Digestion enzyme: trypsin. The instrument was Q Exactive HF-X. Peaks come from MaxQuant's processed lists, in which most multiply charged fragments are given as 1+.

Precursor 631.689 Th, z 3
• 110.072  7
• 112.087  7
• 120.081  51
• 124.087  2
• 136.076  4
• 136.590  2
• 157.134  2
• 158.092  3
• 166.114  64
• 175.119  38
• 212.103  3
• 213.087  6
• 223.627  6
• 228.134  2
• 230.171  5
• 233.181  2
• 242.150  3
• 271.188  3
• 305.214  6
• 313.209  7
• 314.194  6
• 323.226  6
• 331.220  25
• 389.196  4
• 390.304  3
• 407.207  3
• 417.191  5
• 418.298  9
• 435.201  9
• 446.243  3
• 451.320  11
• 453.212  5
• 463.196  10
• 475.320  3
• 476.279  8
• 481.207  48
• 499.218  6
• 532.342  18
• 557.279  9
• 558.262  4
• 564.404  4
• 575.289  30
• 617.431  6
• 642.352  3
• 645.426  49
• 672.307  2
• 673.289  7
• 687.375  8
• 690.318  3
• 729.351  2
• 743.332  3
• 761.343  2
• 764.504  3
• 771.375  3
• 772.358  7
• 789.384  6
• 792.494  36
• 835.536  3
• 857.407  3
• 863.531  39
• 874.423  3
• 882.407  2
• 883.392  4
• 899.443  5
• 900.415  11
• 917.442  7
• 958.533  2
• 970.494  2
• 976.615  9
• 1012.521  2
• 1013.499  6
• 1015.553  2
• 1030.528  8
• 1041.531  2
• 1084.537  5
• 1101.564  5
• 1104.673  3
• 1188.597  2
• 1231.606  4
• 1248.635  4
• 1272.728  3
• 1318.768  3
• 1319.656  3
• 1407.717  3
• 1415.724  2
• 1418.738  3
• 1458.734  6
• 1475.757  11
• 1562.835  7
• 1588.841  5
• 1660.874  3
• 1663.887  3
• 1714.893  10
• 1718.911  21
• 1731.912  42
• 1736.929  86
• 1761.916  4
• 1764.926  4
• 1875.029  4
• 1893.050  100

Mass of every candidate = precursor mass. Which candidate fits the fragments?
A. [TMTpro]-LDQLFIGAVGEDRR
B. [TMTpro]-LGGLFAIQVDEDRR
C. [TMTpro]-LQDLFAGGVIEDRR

Option B, [TMTpro]-LGGLFAIQVDEDRR. b and y ions with a match: 11 for A, 24 for B and 11 for C.

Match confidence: confident
Peak assignments:
immonium R-NH3: 112.09
immonium F: 120.08
y1-NH3: 158.09
y2++: 166.11
y1: 175.12
y3++: 223.63
QV internal: 228.13
IQ internal: 242.15
cleaved tag: 305.21
y2-H2O: 313.21
y2-NH3: 314.19
y2: 331.22
a1: 390.30
b1: 418.30
y3: 446.24
b2: 475.32
b3: 532.34
y4-H2O: 557.28
y4-NH3: 558.26
y4: 575.29
a4: 617.43
b4: 645.43
y5-H2O: 672.31
y5-NH3: 673.29
y5: 690.32
a5: 764.50
y6-H2O: 771.38
y6-NH3: 772.36
y6: 789.38
b5: 792.49
a6: 835.54
b6: 863.53
y7-NH3: 900.42
y7: 917.44
b7: 976.62
y8-H2O: 1012.52
y8-NH3: 1013.50
y8: 1030.53
y9-NH3: 1084.54
y9: 1101.56
b8: 1104.67
y10-NH3: 1231.61
y10: 1248.64
b10: 1318.77
y12: 1418.74
y13-NH3: 1458.73
y13: 1475.76
b12: 1562.84
prec: 1893.05